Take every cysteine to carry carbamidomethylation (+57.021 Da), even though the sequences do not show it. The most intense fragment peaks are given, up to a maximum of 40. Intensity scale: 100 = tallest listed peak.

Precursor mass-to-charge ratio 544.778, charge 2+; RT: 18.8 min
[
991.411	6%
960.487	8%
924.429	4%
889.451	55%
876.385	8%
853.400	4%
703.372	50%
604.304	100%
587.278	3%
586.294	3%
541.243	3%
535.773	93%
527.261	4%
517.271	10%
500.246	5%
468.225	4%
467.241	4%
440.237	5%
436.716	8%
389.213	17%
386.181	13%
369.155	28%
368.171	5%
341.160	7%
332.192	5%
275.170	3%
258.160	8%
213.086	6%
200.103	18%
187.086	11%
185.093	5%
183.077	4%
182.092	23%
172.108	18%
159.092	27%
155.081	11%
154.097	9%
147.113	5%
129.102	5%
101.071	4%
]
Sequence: QAWVSQGGGAK (confident)
Formula: C47H73N15O15; Matched intensity: 86%; Cleavages seen: 9 of 10; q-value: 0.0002; Precursor neutral mass: 1087.541 Da; Order not fixed by the main ion series: G9-A10
Annotated peaks: [(147.113, "y1"), (275.170, "y3"), (332.192, "y4"), (389.213, "y5"), (517.271, "y6"), (604.304, "y7"), (703.372, "y8"), (889.451, "y9"), (960.487, "y10"), (200.103, "b2"), (386.181, "b3"), (129.102, "y1-H2O"), (500.246, "y6-NH3"), (586.294, "y7-H2O"), (587.278, "y7-NH3"), (436.716, "y9-NH3++"), (182.092, "b2-H2O"), (183.077, "b2-NH3"), (368.171, "b3-H2O"), (369.155, "b3-NH3"), (467.241, "b4-H2O"), (468.225, "b4-NH3"), (853.400, "b9-H2O"), (924.429, "b10-H2O"), (101.071, "a1"), (172.108, "a2"), (535.773, "p-H2O++"), (159.092, "imm. W")]

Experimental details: Synthetic tryptic peptide pools, 1 h LC gradient, Orbitrap Fusion Lumos, DDA with HCD, ion trap CID, ETD fragmentation methods. Conditions of this sample: run type: standard; material: synthetic tryptic peptide pool. Fragmentation method: HCD. Origin: chemical peptide synthesis.